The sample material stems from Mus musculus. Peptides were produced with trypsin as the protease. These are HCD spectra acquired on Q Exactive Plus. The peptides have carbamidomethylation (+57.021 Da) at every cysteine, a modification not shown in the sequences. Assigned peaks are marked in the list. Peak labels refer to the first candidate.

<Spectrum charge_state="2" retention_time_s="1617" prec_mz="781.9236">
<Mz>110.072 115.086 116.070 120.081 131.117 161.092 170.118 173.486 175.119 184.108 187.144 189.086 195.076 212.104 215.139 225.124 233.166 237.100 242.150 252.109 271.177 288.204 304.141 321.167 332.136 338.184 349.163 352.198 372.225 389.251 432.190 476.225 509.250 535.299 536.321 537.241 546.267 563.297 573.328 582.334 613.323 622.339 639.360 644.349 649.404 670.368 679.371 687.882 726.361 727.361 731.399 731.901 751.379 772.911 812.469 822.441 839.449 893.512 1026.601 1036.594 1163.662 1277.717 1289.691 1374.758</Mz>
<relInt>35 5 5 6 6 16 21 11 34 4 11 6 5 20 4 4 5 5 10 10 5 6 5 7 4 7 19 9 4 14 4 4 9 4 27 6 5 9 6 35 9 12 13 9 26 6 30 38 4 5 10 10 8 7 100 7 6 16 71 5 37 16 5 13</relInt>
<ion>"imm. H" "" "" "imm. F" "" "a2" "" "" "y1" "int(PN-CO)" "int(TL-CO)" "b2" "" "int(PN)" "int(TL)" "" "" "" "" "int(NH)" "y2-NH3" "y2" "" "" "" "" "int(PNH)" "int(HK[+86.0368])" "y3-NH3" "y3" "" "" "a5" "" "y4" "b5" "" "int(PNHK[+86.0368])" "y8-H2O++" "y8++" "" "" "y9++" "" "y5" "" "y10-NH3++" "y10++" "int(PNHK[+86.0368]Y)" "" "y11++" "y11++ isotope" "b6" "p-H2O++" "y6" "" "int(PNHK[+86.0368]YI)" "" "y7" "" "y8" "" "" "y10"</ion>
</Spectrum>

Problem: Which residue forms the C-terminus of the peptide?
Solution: It is arginine (R).

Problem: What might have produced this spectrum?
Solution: TSPNHK[+86.0368]YIFTLR [90%]

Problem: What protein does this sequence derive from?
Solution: Vesicle-fusing ATPase (Nsf, P46460), residues 39 to 50.

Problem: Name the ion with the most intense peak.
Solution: The peak at m/z 812.469 comes from y6, that is, the last 6 residues (YIFTLR), charge 1+.

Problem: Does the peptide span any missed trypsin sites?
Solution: The peptide contains none.

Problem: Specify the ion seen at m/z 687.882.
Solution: That peak, m/z 687.882, is y10++: the last 10 residues (PNHKYIFTLR), charge 2+.